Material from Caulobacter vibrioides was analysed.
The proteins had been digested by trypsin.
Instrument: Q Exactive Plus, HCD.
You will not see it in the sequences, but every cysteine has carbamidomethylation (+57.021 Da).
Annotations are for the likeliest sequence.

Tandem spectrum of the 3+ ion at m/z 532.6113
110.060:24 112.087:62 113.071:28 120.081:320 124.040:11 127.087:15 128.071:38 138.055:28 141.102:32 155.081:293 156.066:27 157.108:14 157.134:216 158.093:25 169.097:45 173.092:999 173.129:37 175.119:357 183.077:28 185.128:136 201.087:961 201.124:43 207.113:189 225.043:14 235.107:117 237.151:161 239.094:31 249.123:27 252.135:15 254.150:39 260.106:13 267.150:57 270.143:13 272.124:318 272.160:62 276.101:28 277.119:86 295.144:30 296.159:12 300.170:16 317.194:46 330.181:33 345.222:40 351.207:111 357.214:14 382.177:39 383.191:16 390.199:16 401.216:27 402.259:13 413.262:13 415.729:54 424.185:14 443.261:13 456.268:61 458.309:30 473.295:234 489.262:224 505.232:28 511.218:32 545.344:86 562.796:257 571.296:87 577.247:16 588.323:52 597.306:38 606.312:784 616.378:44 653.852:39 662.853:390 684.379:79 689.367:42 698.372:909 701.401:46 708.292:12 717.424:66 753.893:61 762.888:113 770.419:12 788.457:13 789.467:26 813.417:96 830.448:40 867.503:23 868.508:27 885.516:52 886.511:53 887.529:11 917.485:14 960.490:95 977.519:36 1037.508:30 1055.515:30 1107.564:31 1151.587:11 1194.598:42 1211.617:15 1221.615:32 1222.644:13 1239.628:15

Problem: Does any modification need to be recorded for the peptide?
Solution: No modifications to list.

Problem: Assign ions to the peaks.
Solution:
173.092 a2
201.087 b2
698.372 y12++
606.312 y10++
662.853 y11++
175.119 y1
120.081 Imm-F
272.124 b3
562.796 y9++
473.295 y4
489.262 y8++
157.134 internal AL-CO
207.113 internal SF-CO
237.151 y4++
185.128 internal AL
235.107 internal SF
762.888 y13++
351.207 y6++
813.417 y7-NH3
960.490 y8-NH3
571.296 y5-NH3
277.119 internal FE
684.379 y6-NH3
112.087 Imm-R-NH3
272.160 internal ALS
456.268 y4-NH3
753.893 y13-H2O++
267.150 internal FF-CO
415.729 y7++
588.323 y5
701.401 y6
201.124 internal LS
1194.598 y10-NH3
689.367 y12-H2O++
830.448 y7
653.852 y11-H2O++
254.150 internal ALS-H2O
382.177 internal SFF
597.306 y10-H2O++
173.129 internal LS-CO
977.519 y8
511.218 internal SFFE
1107.564 y9-NH3
295.144 internal FF
505.232 internal FELD
183.077 b2-H2O
249.123 internal FE-CO
158.093 y1-NH3
1211.617 y10
157.108 y1-H2O
424.185 internal FFE
402.259 y3

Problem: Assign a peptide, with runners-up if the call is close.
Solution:
1. AEALSFFELDAARR - very strong

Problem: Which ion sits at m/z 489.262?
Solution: The signal at m/z 489.262 is annotated y8++: the last 8 residues (FELDAARR), charge 2+.